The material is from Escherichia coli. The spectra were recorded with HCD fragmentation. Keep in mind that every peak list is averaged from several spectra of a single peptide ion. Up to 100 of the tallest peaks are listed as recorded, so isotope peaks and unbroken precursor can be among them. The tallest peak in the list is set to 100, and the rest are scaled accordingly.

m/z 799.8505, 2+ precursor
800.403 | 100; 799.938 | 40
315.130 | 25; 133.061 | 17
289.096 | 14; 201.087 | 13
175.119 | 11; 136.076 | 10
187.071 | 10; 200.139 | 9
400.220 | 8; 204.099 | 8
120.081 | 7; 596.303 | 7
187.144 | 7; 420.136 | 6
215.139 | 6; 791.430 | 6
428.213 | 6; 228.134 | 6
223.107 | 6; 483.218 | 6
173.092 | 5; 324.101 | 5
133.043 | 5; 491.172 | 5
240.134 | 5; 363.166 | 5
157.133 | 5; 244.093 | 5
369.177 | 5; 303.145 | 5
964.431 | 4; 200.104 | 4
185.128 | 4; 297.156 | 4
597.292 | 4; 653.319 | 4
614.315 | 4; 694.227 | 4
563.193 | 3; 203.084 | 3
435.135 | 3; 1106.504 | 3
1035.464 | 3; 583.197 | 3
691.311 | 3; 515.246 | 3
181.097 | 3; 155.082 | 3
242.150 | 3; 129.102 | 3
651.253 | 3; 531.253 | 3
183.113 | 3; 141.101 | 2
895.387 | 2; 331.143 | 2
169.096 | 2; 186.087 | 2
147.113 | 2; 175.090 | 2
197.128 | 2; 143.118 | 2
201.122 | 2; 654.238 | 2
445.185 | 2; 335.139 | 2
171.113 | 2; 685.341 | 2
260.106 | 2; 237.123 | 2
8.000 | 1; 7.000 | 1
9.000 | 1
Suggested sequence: AENISVAQYC[Carbamidomethyl]QMAN (0.99)
PTMs: carbamidomethylation on C10
Elemental formula: C65H103N19O24S2
Explained intensity: 31%
Organism: Escherichia coli
Marked peaks: 133.06 y1 +N; 204.10 y2 +A; 335.14 y3 +M; 201.09 b2 +AE; 315.13 b3 +N; 428.21 b4 +I; 515.25 b5 +S; 614.32 b6 +V; 186.09 y2-H2O; 187.07 y2-NH3; 445.19 y4-H2O; 596.30 b6-H2O; 597.29 b6-NH3; 173.09 a2; 400.22 a4; 331.14 int QMA; 363.17 int AQY; 420.14 int C[Carbamidomethyl]QM; 491.17 int C[Carbamidomethyl]QMA; 583.20 int YC[Carbamidomethyl]QM; 133.04 immonium C(cam); 136.08 immonium Y